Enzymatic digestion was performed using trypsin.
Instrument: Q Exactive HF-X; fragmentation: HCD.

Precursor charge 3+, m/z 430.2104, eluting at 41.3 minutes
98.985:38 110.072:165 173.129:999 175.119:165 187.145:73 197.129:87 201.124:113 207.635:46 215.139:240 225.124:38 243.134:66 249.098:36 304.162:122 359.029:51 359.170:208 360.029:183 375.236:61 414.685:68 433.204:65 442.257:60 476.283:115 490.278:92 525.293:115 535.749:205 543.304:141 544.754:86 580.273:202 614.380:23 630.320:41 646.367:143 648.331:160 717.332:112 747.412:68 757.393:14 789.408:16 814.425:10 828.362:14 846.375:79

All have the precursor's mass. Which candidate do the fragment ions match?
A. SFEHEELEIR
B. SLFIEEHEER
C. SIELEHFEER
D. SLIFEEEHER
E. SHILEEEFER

SIELEHFEER (C).

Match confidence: 99%
Peaks accounted for:
- 110.072: imm. H
- 173.129: a2
- 175.119: y1
- 201.124: b2
- 215.139: internal-IE-28
- 225.124: internal-IE-18
- 243.134: internal-IE
- 304.162: y2
- 359.170: y5^2+
- 414.685: y6-18^2+
- 433.204: y3
- 535.749: y8-18^2+
- 544.754: y8^2+
- 580.273: y4
- 717.332: y5
- 828.362: y6-18
- 846.375: y6